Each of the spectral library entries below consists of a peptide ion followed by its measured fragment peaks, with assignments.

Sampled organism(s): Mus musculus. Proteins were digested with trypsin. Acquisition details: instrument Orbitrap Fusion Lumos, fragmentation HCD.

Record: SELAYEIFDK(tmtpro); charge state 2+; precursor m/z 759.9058
102.055 31 Imm-E
110.071 80
120.081 74 Imm-F
136.076 191 Imm-Y
157.133 33 int LA-CO
158.964 33
167.055 80
175.119 42
178.262 428
185.128 55 int LA
189.087 126 a(2)
207.113 144 int AY-CO
217.082 606 b(2)
225.043 40
225.123 35 int EL-H2O
230.170 226
235.108 122 int AY
239.095 55
243.134 36 int EL
248.059 42
265.118 82 int YE-CO
293.113 195 int YE
299.062 157
301.059 78
305.214 148 cleaved tag
312.155 110 b(3)-H2O
314.171 49 int ELA
323.225 81
330.166 632 b(3)
335.124 40
342.166 47
348.191 66 int LAY
359.029 77
361.026 39
364.151 106 int AYE
380.146 44
383.192 120 b(4)-H2O
388.288 134
401.203 205 b(4)
406.198 51 int YEI
415.035 42
433.173 53
448.209 69
450.317 32
451.321 904 y(1)
477.234 75 int ELAY
491.741 69
519.246 37
530.248 33
530.333 45
546.258 81 b(5)-H2O
564.267 55 b(5)
566.347 480 y(2)
675.296 43 b(6)-H2O
693.313 34 b(6)
695.407 35 y(3)-H2O
712.413 34
713.417 999 y(3)
826.500 417 y(4)
845.413 59
937.525 42 y(5)-H2O
955.544 319 y(5)
1118.608 184 y(6)
1189.645 59 y(7)
Posterior probability: 0.99

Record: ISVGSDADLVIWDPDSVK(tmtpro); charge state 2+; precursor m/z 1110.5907
178.260 266
187.108 51 int SV
201.123 66 b(2)
213.160 42 int LV
229.118 37 int DL
230.170 73
242.078 42 int GSD-H2O
244.129 34 int SVG
260.088 38 int GSD
282.181 46 b(3)-H2O
300.119 35 int PDS
300.155 57 int ADL
302.098 104 int DAD
305.215 89 cleaved tag
328.187 40 int DLV
331.126 66 int GSDA
341.146 48
359.157 56 int VGSD
388.288 46
389.131 69 int SDAD
399.222 36 int ADLV
400.147 43
411.151 56
415.184 51 int DADL
428.141 98
430.193 32
446.153 154
451.320 588 y(1)
482.188 63
499.216 93
500.199 39
502.212 32
514.253 32
527.209 71
541.227 50
545.222 96
545.295 46
550.389 156 y(2)
559.236 90
583.273 39
596.230 40
597.216 57
612.299 45 b(7)-H2O
614.243 120
620.339 49
630.310 44 b(7)
632.253 76
637.421 379 y(3)
640.292 66
658.306 95
672.323 39
699.328 39
709.317 48
727.328 128 b(8)-H2O
745.338 116 b(8)
752.446 66 y(4)
826.389 34
831.492 45 y(5)-H2O
840.407 32 b(9)-H2O
844.405 33
849.501 999 y(5)
964.529 191 y(6)
1150.606 123 y(7)
1263.691 78 y(8)
Posterior probability: 0.99

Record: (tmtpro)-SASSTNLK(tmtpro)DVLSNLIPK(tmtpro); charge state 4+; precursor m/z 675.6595
136.076 64
178.263 53
200.140 27 int NL-CO
202.083 32 int SN
228.134 23 int NL
230.171 51
274.690 193 y(2)++
305.215 81 cleaved tag
315.167 51 int LSN
351.691 42
360.697 46
388.236 22
388.288 110
404.283 24
408.712 21
417.719 37
426.724 27
428.252 30 int LSNL
451.321 229 y(1)
460.940 21
461.306 25
463.284 33 b(2)
466.614 41
483.265 51
487.274 38
492.949 57
499.282 37
504.956 26
505.332 46
532.307 25 b(3)-H2O
537.979 30
547.371 42
548.342 64
548.374 999 y(2)
550.316 50 b(3)
614.385 22
618.415 78
619.339 29 b(4)-H2O
637.348 59 b(4)
661.460 42 y(3)
671.404 56 precursor-NH3++++
680.394 98
689.453 47
699.417 138 b(8)++
720.386 31 b(5)-H2O
738.398 53 b(5)
748.422 24 b(9)-NH3++
756.931 370 b(9)++
775.465 29 int NLK(tmtpro)D
792.469 24
806.465 210 b(10)++
817.513 26
852.438 100 b(6)
863.007 103 b(11)++
874.533 33
897.516 49 b(12)-H2O++
906.526 34 b(12)++
954.540 28 b(13)-H2O++
955.038 39 b(13)-NH3++
963.544 159 b(13)++
965.525 26 b(7)
1006.089 23
1020.089 44 b(14)++
1020.589 62 b(14)++ isotope
Posterior probability: 0.99